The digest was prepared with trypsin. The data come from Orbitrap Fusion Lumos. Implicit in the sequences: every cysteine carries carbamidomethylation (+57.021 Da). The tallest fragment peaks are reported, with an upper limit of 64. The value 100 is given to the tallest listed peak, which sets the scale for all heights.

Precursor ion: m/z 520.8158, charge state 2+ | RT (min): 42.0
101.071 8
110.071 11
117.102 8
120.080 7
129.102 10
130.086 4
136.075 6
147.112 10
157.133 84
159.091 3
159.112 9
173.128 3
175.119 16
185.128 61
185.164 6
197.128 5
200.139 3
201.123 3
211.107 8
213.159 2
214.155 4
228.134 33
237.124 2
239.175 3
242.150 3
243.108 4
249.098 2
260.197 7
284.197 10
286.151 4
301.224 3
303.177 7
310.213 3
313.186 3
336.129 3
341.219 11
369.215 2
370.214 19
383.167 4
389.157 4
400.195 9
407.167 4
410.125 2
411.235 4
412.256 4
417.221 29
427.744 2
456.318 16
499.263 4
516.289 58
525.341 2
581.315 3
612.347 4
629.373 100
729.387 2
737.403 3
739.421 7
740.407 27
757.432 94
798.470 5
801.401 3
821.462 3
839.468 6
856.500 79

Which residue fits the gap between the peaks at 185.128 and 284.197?
They sit 99.069 apart, and that matches valine (V) (residue mass 99.068).

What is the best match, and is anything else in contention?
AIVQLVNQR (confident)

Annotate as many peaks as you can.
{"101.071": "immonium Q", "157.133": "a2", "175.119": "y1", "185.128": "b2", "185.164": "int(IV-CO)", "200.139": "int(VQ-CO)", "213.159": "int(IV)", "214.155": "int(QL-CO)", "228.134": "int(VQ)", "242.150": "int(QL)", "243.108": "int(NQ)", "284.197": "b3", "286.151": "y2-NH3", "303.177": "y2", "341.219": "int(IVQ)", "400.195": "y3-NH3", "412.256": "b4", "417.221": "y3", "499.263": "y4-NH3", "516.289": "y4", "525.341": "b5", "612.347": "y5-NH3", "629.373": "y5", "740.407": "y6-NH3", "757.432": "y6", "839.468": "y7-NH3", "856.500": "y7"}

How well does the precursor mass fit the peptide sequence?
The calculated m/z comes out at 520.8142, for an error of +3.1 ppm.

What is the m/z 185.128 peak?
Ion b2 is the peak at m/z 185.128: the first 2 residues (AI), charge 1+.

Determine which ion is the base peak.
The peak at m/z 629.373 is y5: the last 5 residues (LVNQR), charge 1+.

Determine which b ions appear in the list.
b2, b3, b4 and b5.